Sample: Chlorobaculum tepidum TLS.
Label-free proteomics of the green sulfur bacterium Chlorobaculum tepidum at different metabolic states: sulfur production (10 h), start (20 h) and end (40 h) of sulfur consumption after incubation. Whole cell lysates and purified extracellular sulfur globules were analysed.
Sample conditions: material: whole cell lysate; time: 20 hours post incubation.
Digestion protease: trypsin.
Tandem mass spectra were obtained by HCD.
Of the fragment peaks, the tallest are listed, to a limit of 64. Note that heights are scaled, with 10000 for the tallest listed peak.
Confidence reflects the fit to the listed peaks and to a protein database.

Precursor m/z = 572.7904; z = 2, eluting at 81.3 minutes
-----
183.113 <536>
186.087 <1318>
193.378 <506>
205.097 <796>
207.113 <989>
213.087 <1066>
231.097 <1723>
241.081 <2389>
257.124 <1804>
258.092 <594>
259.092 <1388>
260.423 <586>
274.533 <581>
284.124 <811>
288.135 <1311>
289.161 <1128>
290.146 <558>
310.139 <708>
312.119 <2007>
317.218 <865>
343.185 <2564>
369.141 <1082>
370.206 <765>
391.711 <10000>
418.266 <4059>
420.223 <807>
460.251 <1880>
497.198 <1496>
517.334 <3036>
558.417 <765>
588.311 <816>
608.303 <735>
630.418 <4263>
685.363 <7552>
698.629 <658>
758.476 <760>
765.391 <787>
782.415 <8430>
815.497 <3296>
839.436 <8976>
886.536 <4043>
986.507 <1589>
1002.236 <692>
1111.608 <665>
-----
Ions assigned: 290.146 (y2 +DR); 460.251 (y4 +GL); 588.311 (y5 +Q); 685.363 (y6 +P); 343.185 (y6++); 782.415 (y7 +P); 391.711 (y7++); 839.436 (y8 +G); 420.223 (y8++); 986.507 (y9 +F); 765.391 (y7-NH3); 288.135 (b3-H2O); 186.087 (int(QG)); 205.097 (int(FG)); 608.303 (int(PPQGLD))
Best hit: ASFGPPQGLDR [99%]
PTMs: none
Chemical formula: C50H77N15O16
Theoretical neutral mass: 1143.5673 Da
Error: -0.9 ppm
Share of listed intensity explained: 53%
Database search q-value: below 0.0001
Observed mass: 1143.566 Da
Residues whose order the peaks leave open: A1-S2, G8-L9, D10-R11
Probable co-eluting peptide: EEAGQIVTGLK [z=2] - 259.092 (b2); 317.218 (y3); 418.266 (y4); 517.334 (y5); 630.418 (y6); 758.476 (y7); 815.497 (y8); 886.536 (y9)